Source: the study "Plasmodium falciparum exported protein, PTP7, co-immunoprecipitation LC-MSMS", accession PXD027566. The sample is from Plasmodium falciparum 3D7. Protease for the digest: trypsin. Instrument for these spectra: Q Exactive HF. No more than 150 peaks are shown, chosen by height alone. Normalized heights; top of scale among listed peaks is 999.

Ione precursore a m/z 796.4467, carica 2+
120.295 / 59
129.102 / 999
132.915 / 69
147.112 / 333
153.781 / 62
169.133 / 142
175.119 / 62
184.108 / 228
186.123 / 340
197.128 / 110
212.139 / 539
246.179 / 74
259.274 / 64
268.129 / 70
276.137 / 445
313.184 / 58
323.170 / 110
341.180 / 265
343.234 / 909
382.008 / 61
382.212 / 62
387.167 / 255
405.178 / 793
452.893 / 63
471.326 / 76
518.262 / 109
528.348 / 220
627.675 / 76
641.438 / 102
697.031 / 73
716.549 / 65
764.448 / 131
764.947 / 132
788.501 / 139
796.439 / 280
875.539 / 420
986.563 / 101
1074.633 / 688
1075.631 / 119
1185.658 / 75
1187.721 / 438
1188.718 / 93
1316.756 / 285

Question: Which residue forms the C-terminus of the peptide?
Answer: Lysine (K)

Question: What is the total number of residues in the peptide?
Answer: Number of residues: 14.

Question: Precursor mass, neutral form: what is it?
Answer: Neutral mass: 1590.879 Da; formula: (m/z − 1.00728) × 2.

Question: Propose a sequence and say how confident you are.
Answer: M[Oxidation]KEIAQSFLGKPVK, probability 99%

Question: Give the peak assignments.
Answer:
| m/z | ion |
|---|---|
| 147.11 | y1 |
| 246.18 | y2 |
| 343.23 | y3 |
| 471.33 | y4 |
| 528.35 | y5 |
| 641.44 | y6 |
| 788.50 | y7 |
| 875.54 | y8 |
| 1074.63 | y10 |
| 1187.72 | y11 |
| 1316.76 | y12 |
| 276.14 | b2 |
| 405.18 | b3 |
| 518.26 | b4 |
| 129.10 | y1-H2O |
| 986.56 | y9-NH3 |
| 212.14 | b2-CH4SO |
| 341.18 | b3-CH4SO |
| 387.17 | b3-H2O |
| 1185.66 | b11-CH4SO |
| 764.45 | prec-CH4SO^2 |
| 169.13 | int(PV-CO) |
| 186.12 | int(GK) |
| 197.13 | int(PV) |
| 313.18 | int(IAQ) |
| 764.95 | prec-CH4SO^2 M+1 |
| 1075.63 | y10 M+1 |
| 1188.72 | y11 M+1 |

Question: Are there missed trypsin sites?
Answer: 1, after K2.

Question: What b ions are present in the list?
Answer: b2, b3 and b4.

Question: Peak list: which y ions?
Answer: y1, y2, y3, y4, y5, y6, y7, y8, y10, y11 and y12.

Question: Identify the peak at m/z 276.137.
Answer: The peak at m/z 276.137 is b2: the first 2 residues (MK), charge 1+.